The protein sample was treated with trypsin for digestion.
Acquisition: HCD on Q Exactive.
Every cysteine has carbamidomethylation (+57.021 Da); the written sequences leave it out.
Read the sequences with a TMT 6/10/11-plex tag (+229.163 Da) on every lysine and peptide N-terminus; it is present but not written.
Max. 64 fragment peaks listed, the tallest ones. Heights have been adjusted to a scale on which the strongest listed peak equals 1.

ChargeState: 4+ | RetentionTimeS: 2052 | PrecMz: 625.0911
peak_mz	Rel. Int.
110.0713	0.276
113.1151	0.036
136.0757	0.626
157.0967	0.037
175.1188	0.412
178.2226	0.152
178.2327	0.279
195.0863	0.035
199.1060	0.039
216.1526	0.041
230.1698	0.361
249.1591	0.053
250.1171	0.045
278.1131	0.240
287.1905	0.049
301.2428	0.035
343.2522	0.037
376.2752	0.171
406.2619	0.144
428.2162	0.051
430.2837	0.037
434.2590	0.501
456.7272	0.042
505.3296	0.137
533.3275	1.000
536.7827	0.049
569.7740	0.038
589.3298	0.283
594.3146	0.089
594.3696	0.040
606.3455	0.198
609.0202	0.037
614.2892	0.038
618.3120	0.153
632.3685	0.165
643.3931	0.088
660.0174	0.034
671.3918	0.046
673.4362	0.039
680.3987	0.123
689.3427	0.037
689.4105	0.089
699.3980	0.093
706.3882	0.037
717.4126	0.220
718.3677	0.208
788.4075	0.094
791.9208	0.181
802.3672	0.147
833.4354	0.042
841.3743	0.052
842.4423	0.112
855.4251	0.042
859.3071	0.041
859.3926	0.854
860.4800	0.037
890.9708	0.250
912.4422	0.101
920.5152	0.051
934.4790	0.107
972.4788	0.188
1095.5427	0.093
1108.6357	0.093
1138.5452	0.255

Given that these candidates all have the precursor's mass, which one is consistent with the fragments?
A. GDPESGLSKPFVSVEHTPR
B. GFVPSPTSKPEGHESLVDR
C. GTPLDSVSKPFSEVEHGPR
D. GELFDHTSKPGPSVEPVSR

B, GFVPSPTSKPEGHESLVDR. Matching the b and y ions to the spectrum gives 3 for A, 19 for B, 3 for C and 2 for D.

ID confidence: 0.99
Fragment annotation: 175.1188 = y1, 589.3298 = y5, 718.3677 = y6, 855.4251 = y7, 428.2162 = y7^2+, 912.4422 = y8, 456.7272 = y8^2+, 1138.5452 = y10, 569.7740 = y10^2+, 791.9208 = y12^2+, 842.4423 = y13^2+, 890.9708 = y14^2+, 594.3146 = y14^3+, 934.4790 = y15^2+, 287.1905 = b1, 434.2590 = b2, 533.3275 = b3, 717.4126 = b5, 680.3987 = b9^2+, 833.4354 = y13-18^2+, 699.3980 = b5-18, 671.3918 = b9-18^2+, 406.2619 = a2, 505.3296 = a3, 689.4105 = a5, 195.0863 = int GH, 199.1060 = int PT, 643.3931 = int PTSK, 110.0713 = H immonium, 230.1698 = whole tag
Another precursor seems to contribute: CLDAVVSTR [z=2] - 618.3120 = b3, 632.3685 = y6, 689.3427 = b4, 788.4075 = b5, 860.4800 = y8